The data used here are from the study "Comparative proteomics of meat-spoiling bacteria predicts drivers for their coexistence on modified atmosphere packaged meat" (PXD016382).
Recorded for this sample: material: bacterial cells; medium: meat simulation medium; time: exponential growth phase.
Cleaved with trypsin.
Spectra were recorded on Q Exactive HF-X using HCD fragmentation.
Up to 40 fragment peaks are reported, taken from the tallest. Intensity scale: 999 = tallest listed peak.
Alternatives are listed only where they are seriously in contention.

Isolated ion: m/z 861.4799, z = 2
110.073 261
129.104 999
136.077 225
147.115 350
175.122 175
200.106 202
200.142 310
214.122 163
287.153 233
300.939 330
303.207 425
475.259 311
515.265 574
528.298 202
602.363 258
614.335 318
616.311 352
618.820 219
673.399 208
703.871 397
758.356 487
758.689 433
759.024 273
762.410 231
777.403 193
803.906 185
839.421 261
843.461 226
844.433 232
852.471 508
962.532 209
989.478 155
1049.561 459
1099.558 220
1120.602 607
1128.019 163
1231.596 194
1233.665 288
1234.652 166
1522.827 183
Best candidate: KATSTLASSITSVGDGVK
Conf.: confident
Lower-ranked matches: n/a
PTMs: none
Mass error: +14.3 ppm
Explained intensity: 42%
Backbone bonds with an ion: 8 of 17
Precursor neutral mass: 1720.945 Da
Annotation: 129.104 y1-H2O, 1120.602 y12, 852.471 precursor-H2O++, 1049.561 y11, 303.207 y3, 147.115 y1, 475.259 y5, 200.142 b2, 602.363 b6, 762.410 y8, 962.532 y10, 673.399 b7, 1522.827 y16